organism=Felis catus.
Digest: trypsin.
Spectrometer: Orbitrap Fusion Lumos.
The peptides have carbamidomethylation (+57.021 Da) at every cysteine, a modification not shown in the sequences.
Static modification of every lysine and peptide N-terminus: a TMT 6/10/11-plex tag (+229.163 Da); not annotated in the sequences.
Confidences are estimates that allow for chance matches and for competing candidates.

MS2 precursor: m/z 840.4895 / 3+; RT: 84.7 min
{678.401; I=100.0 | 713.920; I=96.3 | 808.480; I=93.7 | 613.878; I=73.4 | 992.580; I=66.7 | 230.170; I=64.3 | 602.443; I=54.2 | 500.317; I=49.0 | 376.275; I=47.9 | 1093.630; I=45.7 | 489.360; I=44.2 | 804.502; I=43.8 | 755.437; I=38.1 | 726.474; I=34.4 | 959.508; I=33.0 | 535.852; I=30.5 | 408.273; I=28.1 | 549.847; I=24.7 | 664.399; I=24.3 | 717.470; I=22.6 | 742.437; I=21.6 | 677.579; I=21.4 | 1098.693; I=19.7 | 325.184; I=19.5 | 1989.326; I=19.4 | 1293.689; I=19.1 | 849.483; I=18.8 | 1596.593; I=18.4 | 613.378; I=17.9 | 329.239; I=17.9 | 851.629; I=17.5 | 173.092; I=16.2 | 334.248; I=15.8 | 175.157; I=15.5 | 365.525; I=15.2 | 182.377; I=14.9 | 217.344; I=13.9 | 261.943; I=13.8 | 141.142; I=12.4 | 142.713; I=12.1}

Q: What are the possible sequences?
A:
#1 VKEPSVQEATSTSDILK (prob. 99%)

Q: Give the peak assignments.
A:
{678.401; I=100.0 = b8 2+ | 713.920; I=96.3 = b9 2+ | 808.480; I=93.7 = ? | 613.878; I=73.4 = b7 2+ | 992.580; I=66.7 = y7 | 230.170; I=64.3 = tag ion | 602.443; I=54.2 = y3 | 500.317; I=49.0 = b5 2+ | 376.275; I=47.9 = y1 | 1093.630; I=45.7 = y8 | 489.360; I=44.2 = y2 | 804.502; I=43.8 = y5 | 755.437; I=38.1 = b10-H2O 2+ | 726.474; I=34.4 = ? | 959.508; I=33.0 = b14 2+ | 535.852; I=30.5 = ? | 408.273; I=28.1 = b3 2+ | 549.847; I=24.7 = b6 2+ | 664.399; I=24.3 = ? | 717.470; I=22.6 = y4 | 742.437; I=21.6 = ? | 677.579; I=21.4 = ? | 1098.693; I=19.7 = b6 | 325.184; I=19.5 = ? | 1989.326; I=19.4 = ? | 1293.689; I=19.1 = ? | 849.483; I=18.8 = b12-H2O 2+ | 1596.593; I=18.4 = ? | 613.378; I=17.9 = ? | 329.239; I=17.9 = b1 | 851.629; I=17.5 = ? | 173.092; I=16.2 = internal AT | 334.248; I=15.8 = ? | 175.157; I=15.5 = ? | 365.525; I=15.2 = ? | 182.377; I=14.9 = ? | 217.344; I=13.9 = ? | 261.943; I=13.8 = ? | 141.142; I=12.4 = ? | 142.713; I=12.1 = ?}